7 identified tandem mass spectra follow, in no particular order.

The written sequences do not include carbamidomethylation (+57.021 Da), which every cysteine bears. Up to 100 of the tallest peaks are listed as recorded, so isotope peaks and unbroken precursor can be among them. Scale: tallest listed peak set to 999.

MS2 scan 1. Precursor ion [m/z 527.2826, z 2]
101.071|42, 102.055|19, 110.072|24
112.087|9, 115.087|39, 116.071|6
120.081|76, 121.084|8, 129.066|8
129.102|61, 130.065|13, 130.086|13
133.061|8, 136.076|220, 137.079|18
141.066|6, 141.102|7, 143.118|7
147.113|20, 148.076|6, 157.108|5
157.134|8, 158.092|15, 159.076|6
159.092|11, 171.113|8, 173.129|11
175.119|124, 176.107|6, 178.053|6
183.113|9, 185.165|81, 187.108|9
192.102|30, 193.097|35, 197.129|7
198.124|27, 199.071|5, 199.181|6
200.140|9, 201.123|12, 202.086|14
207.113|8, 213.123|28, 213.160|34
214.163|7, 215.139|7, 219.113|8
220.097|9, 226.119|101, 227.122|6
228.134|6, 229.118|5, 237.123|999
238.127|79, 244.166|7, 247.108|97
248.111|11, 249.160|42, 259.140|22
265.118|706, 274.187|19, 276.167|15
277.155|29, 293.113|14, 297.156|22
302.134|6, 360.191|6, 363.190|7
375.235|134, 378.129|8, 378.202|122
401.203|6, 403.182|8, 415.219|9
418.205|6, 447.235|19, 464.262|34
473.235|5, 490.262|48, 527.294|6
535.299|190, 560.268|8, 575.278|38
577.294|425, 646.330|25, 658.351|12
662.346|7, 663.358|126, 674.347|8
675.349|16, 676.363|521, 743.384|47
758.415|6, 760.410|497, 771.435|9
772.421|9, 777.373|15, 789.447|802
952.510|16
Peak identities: 175.119 y1 +R, 276.167 y2 +T, 375.235 y3 +V, 490.262 y4 +D, 577.294 y5 +S, 676.363 y6 +V, 789.447 y7 +L, 952.510 y8 +Y, 265.118 b2 +TY, 378.202 b3 +L, 157.108 y1-H2O, 158.092 y1-NH3, 259.140 y2-NH3, 473.235 y4-NH3, 560.268 y5-NH3, 658.351 y6-H2O, 771.435 y7-H2O, 772.421 y7-NH3, 247.108 b2-H2O, 360.191 b3-H2O, 237.123 a2, 173.129 int. VT-CO, 183.113 int. VT-H2O, 185.165 int. LV-CO, 187.108 int. VS, 201.123 int. VT, 213.160 int. LV, 249.160 int. YL-CO, 277.155 int. YL, 302.134 int. VSD, 401.203 int. VSDV, 403.182 int. SDVT, 415.219 int. LVSD, 112.087 R-NH3 immonium, 136.076 Y immonium, 137.079 Y immonium isotope, 214.163 int. LV isotope, 238.127 a2 isotope, 248.111 b2-H2O isotope
Best hit: TYLVSDVTR
Chance of being right: 0.99
Next best: none in contention
Chemical formula: C46H76N12O16; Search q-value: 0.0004

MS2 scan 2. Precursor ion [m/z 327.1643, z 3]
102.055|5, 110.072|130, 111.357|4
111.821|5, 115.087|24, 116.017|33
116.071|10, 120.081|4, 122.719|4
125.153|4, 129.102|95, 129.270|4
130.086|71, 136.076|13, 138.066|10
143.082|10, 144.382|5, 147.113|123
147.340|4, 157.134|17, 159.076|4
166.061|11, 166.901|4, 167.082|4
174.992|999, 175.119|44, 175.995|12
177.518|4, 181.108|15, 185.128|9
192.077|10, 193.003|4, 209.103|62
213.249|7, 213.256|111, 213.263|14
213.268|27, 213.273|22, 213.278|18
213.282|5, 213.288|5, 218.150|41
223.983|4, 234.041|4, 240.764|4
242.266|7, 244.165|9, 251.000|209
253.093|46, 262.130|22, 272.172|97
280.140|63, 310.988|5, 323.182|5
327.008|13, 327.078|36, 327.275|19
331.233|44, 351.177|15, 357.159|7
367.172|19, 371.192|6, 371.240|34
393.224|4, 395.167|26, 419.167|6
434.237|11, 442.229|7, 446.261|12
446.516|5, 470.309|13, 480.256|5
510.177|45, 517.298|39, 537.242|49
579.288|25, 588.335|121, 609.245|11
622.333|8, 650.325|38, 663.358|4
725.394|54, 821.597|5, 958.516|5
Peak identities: 175.119 y1 +R, 272.172 y2 +P, 371.240 y3 +V, 470.309 y4 +V, 253.093 b2 +HD, 510.177 b4 +PC, 609.245 b5 +V, 110.072 H immonium
Best hit: HDPCVVPR
Chance of being right: 0.90
Next best: none in contention
Chemical formula: C41H66N14O12S; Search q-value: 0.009

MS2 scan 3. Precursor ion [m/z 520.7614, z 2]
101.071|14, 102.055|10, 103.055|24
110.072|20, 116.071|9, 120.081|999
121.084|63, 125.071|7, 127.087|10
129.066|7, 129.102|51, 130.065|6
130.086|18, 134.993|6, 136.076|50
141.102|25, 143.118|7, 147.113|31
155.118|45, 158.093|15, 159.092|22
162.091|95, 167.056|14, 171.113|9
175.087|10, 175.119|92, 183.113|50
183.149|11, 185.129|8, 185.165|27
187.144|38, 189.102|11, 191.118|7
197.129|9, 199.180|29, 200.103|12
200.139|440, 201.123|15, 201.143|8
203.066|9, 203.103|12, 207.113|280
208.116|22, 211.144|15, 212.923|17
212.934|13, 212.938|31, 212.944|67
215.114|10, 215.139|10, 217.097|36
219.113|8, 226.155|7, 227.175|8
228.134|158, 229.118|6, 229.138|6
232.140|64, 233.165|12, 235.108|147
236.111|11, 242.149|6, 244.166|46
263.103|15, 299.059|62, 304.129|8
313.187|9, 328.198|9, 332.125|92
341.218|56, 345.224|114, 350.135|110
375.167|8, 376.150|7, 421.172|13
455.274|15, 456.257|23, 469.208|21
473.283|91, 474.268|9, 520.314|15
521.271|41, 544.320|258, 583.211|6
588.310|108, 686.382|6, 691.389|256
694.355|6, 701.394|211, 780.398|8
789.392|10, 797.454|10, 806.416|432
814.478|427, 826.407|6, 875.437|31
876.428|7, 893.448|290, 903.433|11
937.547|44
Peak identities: 175.119 y1 +R, 232.140 y2 +G, 345.224 y3 +L, 473.283 y4 +Q, 544.320 y5 +A, 691.389 y6 +F, 806.416 y7 +D, 893.448 y8 +S, 235.108 b2 +FS, 350.135 b3 +D, 158.093 y1-NH3, 215.114 y2-NH3, 328.198 y3-NH3, 455.274 y4-H2O, 456.257 y4-NH3, 789.392 y7-NH3, 875.437 y8-H2O, 876.428 y8-NH3, 217.097 b2-H2O, 332.125 b3-H2O, 207.113 a2, 143.118 int. LG-CO, 171.113 int. LG, 191.118 int. FA-CO, 200.103 int. AQ, 203.066 int. SD, 219.113 int. FA, 242.149 int. QL, 263.103 int. DF, 313.187 int. AQL, 421.172 int. SDFA, 101.071 Q immonium, 120.081 F immonium, 121.084 F immonium isotope, 208.116 a2 isotope, 236.111 b2 isotope
Best hit: FSDFAQLGR
Chance of being right: 0.99
Next best: none in contention
Chemical formula: C47H69N13O14; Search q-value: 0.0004

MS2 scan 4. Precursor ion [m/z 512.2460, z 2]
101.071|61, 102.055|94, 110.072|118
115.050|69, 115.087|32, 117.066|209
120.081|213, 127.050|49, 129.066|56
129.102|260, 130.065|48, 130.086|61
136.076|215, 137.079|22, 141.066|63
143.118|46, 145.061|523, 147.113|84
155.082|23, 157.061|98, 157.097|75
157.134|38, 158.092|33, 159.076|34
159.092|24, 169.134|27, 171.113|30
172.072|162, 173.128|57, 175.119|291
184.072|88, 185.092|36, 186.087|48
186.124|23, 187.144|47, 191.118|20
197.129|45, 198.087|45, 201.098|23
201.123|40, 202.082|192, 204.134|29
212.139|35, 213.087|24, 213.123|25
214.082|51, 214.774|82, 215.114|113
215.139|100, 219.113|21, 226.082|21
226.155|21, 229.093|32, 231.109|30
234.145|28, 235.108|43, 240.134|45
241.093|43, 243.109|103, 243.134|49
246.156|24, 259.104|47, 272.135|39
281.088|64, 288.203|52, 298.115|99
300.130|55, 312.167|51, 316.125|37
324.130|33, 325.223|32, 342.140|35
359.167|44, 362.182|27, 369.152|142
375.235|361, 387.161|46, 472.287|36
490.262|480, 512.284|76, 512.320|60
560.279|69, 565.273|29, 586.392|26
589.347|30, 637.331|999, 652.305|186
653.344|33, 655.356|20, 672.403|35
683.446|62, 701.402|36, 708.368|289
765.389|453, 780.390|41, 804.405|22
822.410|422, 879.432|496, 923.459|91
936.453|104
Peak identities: 175.119 y1 +R, 288.203 y2 +L, 375.235 y3 +S, 490.262 y4 +D, 637.331 y5 +F, 708.368 y6 +A, 765.389 y7 +G, 822.410 y8 +G, 879.432 y9 +G, 936.453 y10 +G, 145.061 b2 +SG, 202.082 b3 +G, 259.104 b4 +G, 316.125 b5 +G, 387.161 b6 +A, 158.092 y1-NH3, 804.405 y8-H2O, 127.050 b2-H2O, 184.072 b3-H2O, 241.093 b4-H2O, 298.115 b5-H2O, 369.152 b6-H2O, 117.066 a2, 231.109 a4, 359.167 a6, 101.071 int. GA-CO, 115.050 int. GG, 129.066 int. GA, 172.072 int. GGG, 173.128 int. SL-CO, 186.087 int. GGA, 191.118 int. AF-CO, 201.123 int. SL, 219.113 int. AF, 229.093 int. GGGG, 243.109 int. GGGA, 120.081 F immonium
Best hit: SGGGGAFDSLR
Chance of being right: 0.99
Next best: none in contention
Chemical formula: C42H66N14O16; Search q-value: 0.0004

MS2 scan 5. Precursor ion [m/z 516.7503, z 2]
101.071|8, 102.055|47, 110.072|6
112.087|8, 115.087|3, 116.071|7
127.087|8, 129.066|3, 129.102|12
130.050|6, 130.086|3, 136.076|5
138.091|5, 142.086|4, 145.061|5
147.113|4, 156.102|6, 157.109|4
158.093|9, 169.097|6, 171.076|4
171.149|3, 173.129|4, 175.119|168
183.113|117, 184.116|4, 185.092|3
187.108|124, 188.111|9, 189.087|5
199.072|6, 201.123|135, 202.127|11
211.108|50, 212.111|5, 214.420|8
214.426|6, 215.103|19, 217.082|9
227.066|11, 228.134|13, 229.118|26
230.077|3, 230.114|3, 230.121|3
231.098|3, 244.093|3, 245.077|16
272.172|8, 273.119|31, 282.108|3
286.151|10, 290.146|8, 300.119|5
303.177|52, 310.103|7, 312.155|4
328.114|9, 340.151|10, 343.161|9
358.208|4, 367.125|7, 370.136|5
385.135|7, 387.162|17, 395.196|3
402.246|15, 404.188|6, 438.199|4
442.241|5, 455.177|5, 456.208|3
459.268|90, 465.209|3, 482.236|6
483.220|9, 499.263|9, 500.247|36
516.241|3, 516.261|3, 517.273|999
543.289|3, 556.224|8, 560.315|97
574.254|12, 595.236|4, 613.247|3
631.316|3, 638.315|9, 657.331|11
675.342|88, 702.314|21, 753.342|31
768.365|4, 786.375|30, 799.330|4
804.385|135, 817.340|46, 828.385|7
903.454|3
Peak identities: 175.119 y1 +R, 303.177 y2 +Q, 402.246 y3 +V, 459.268 y4 +G, 560.315 y5 +T, 675.342 y6 +D, 804.385 y7 +E, 903.454 y8 +V, 229.118 b2 +EV, 157.109 y1-H2O, 158.093 y1-NH3, 286.151 y2-NH3, 442.241 y4-NH3, 543.289 y5-NH3, 657.331 y6-H2O, 786.375 y7-H2O, 211.108 b2-H2O, 340.151 b3-H2O, 455.177 b4-H2O, 556.224 b5-H2O, 613.247 b6-H2O, 102.055 a1, 201.123 a2, 189.087 int. DT-CO, 199.072 int. DT-H2O, 217.082 int. DT, 227.066 int. ED-H2O, 228.134 int. VQ, 245.077 int. ED, 101.071 Q immonium, 112.087 R-NH3 immonium, 202.127 a2 isotope, 212.111 b2-H2O isotope, 230.121 b2 isotope
Best hit: EVEDTGVQR
Chance of being right: 0.99
Next best: none in contention
Chemical formula: C41H69N13O18; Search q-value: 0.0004

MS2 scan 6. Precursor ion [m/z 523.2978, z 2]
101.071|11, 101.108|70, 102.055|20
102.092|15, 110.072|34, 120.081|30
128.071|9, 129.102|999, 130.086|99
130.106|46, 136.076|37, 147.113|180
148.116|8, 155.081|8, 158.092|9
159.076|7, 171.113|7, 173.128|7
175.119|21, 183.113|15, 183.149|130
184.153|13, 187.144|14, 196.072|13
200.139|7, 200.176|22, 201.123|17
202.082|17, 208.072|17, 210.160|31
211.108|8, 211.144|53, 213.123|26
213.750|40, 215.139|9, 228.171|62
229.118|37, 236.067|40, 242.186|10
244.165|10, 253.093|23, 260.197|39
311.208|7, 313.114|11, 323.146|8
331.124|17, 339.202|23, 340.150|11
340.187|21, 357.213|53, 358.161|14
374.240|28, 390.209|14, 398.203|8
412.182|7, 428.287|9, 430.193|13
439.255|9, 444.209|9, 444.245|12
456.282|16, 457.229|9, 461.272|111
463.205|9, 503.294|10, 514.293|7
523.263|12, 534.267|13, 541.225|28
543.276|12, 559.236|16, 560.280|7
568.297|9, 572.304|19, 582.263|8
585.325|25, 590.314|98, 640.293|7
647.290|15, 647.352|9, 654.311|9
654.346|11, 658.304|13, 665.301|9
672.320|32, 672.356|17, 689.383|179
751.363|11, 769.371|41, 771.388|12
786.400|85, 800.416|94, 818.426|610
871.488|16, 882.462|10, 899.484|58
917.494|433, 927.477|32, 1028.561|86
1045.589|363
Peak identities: 147.113 y1 +K, 260.197 y2 +I, 374.240 y3 +N, 461.272 y4 +S, 590.314 y5 +E, 689.383 y6 +V, 818.426 y7 +E, 917.494 y8 +V, 228.171 b2 +KV, 357.213 b3 +E, 456.282 b4 +V, 585.325 b5 +E, 672.356 b6 +S, 786.400 b7 +N, 899.484 b8 +I, 129.102 y1-H2O, 130.086 y1-NH3, 242.186 y2-H2O, 444.245 y4-NH3, 572.304 y5-H2O, 800.416 y7-H2O, 210.160 b2-H2O, 211.144 b2-NH3, 339.202 b3-H2O, 340.187 b3-NH3, 439.255 b4-NH3, 568.297 b5-NH3, 654.346 b6-H2O, 769.371 b7-NH3, 882.462 b8-NH3, 101.108 a1, 200.176 a2, 428.287 a4, 871.488 a8, 514.293 precursor-H2O 2+, 1045.589 precursor, 201.123 int. VE-CO, 202.082 int. SN, 211.108 int. VE-H2O, 229.118 int. VE, 313.114 int. ESN-H2O, 331.124 int. ESN, 340.150 int. EVE-H2O, 358.161 int. EVE, 430.193 int. VESN, 444.209 int. ESNI, 457.229 int. VEVE, 102.055 E immonium, 130.106 y1-H2O isotope, 148.116 y1 isotope
Best hit: KVEVESNIK
Chance of being right: 0.99
Next best: none in contention
Chemical formula: C45H80N12O16; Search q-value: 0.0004

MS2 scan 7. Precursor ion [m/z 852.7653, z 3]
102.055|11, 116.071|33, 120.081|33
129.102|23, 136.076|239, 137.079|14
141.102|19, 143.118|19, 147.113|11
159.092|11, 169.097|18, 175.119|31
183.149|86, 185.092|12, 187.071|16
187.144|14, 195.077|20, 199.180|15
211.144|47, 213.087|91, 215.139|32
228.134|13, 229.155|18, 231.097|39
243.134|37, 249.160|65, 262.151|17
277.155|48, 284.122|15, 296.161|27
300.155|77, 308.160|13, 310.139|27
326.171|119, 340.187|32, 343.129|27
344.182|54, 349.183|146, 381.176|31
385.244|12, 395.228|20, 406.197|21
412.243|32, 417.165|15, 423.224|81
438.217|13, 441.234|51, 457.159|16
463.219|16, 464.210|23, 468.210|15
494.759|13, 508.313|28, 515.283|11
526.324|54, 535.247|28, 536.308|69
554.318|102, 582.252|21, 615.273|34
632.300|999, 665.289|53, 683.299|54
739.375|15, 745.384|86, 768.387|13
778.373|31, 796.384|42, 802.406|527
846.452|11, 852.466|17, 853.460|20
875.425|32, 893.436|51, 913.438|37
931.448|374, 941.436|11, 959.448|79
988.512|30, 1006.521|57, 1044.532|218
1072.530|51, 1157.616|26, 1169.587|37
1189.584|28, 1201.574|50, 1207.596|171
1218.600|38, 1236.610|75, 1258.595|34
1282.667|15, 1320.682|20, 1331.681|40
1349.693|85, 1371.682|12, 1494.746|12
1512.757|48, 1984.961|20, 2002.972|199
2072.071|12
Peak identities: 175.119 y1 +R, 262.151 y2 +S, 349.183 y3 +S, 464.210 y4 +D, 535.247 y5 +A, 632.300 y6 +P, 745.384 y7 +L, 802.406 y8 +G, 931.448 y9 +E, 1044.532 y10 +I, 1207.596 y11 +Y, 1320.682 y12 +L, 768.387 y14 2+ +NT, 2002.972 y19, 231.097 b2 +ET, 344.182 b3 +L, 441.234 b4 +P, 554.318 b5 +L, 1236.610 b12, 1349.693 b13 +L, 1512.757 b14 +Y, 615.273 y6-NH3, 913.438 y9-H2O, 1189.584 y11-H2O, 1984.961 y19-H2O, 213.087 b2-H2O, 326.171 b3-H2O, 423.224 b4-H2O, 536.308 b5-H2O, 1218.600 b12-H2O, 1331.681 b13-H2O, 1494.746 b14-H2O, 102.055 a1, 526.324 a5, 141.102 int. PA-CO, 169.097 int. PA, 183.149 int. LP-CO, 187.071 int. DA, 187.144 int. TL-CO, 211.144 int. LP, 215.139 int. TL, 243.134 int. IE, 249.160 int. LY-CO, 277.155 int. LY, 284.122 int. PDA, 300.155 int. IEG, 310.139 int. PPD, 381.176 int. PPDA, 406.197 int. YIE, 463.219 int. YIEG, 468.210 int. PPDAS, 582.252 int. PPDASN, 136.076 Y immonium, 137.079 Y immonium isotope
Best hit: ETLPLPPDASNTLYIEGLPADSSR
Chance of being right: 0.99
Next best: none in contention
Chemical formula: C112H178N28O40; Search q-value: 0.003

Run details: Sample from Nicotiana benthamiana. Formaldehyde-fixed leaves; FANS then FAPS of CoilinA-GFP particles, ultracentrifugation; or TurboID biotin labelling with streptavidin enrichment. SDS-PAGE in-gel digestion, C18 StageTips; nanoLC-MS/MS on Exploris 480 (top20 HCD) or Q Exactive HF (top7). Digestion protease: trypsin. Processing: isotope clusters collapsed and converted to charge 1; other peaks left as measured.